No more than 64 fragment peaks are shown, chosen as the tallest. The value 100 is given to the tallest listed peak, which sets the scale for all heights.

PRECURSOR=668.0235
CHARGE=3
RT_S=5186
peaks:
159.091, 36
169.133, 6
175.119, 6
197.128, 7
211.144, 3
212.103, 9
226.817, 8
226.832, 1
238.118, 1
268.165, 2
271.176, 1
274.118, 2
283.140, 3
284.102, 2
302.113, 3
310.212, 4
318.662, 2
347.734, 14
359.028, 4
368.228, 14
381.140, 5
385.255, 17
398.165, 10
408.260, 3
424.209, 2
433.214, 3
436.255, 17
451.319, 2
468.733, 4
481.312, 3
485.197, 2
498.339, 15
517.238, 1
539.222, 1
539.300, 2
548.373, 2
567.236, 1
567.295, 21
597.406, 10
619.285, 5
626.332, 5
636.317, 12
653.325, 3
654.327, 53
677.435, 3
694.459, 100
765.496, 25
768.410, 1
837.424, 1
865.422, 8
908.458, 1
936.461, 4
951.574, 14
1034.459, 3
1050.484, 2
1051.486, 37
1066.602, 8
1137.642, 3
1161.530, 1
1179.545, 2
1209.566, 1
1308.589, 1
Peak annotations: y1 +R at 175.119, y3 +PI at 385.255, y4 +L at 498.339, y5 +V at 597.406, y6 +P at 694.459, y6²⁺ at 347.734, y7 +A at 765.496, y8 +W at 951.574, y9 +D at 1066.602, y10 +A at 1137.642, b1 +[TMTpro]-M at 436.255, b2 +M at 567.295, b3 +S at 654.327, b5 +PN at 865.422, b6 +A at 936.461, b7 +D at 1051.486, b9 +WA at 1308.589, y2-NH3 at 271.176, y3-NH3 at 368.228, y4-NH3 at 481.312, y6-NH3 at 677.435, b3-H2O at 636.317, b7-NH3 at 1034.459, a1 at 408.260, a2 at 539.300, a3 at 626.332, a5 at 837.424, a6 at 908.458, int. PV-CO at 169.133, int. PV at 197.128, int. LP at 211.144, int. PN at 212.103, int. APV at 268.165, int. DW-CO at 274.118, int. PNA at 283.140, int. DW at 302.113, int. PVL at 310.212, int. PNAD at 398.165, W immonium at 159.091
Assignment: [TMTpro]-MMSPNADWAPVLPIR - 99%
Share of listed intensity explained: 90%
Bonds covered: 12 of 14
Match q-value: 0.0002
Precursor neutral mass: 2001.049 Da
Order not fixed by the main ion series: P4-N5, P13-I14

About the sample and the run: The protein sample was treated with trypsin for digestion. Tandem mass spectra were obtained on Orbitrap Fusion Lumos.